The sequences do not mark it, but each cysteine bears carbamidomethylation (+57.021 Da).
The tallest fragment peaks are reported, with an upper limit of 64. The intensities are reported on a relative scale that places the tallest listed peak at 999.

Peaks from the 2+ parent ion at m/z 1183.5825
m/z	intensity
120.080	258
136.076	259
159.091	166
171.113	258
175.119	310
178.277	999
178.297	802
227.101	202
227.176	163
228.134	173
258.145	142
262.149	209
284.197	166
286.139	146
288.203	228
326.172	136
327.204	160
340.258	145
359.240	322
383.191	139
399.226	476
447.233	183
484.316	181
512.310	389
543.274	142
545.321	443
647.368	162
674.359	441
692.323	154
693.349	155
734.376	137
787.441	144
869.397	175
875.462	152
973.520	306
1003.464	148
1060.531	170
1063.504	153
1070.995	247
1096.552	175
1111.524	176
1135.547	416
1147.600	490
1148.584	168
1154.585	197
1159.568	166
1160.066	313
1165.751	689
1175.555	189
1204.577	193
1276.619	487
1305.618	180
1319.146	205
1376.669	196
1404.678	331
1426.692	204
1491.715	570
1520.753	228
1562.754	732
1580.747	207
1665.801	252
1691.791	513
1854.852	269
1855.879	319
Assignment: GLLDLYEASQESSWLEWALR
Probability correct: 99%
Molecular formula: C108H160N26O34; Intensity explained: 43%; Cleavages seen: 17 of 19; Taxon: Mus musculus; Order not fixed by the main ion series: G1-L2
Ions assigned: 136.076: Y immonium | 159.091: W immonium | 171.113: b2 | 175.119: y1 | 227.176: int(LL) | 284.197: b3 | 288.203: y2 | 359.240: y3 | 399.226: b4 | 512.310: b5 | 545.321: y4 | 674.359: y5 | 787.441: y6 | 875.462: b8 | 973.520: y7 | 1147.600: y9 | 1276.619: y10 | 1404.678: y11 | 1491.715: y12 | 1562.754: y13 | 1691.791: y14 | 1854.852: y15

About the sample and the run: Sample origin: Mus musculus. Sample details: material: chromatoid body from testis; genotype: control (Smg6 floxed, Ngn3-Cre negative); extract: DDX4 immunoprecipitation (chromatoid body isolation). Digestion enzyme: trypsin. Instrument and fragmentation method: LTQ Orbitrap Elite, HCD.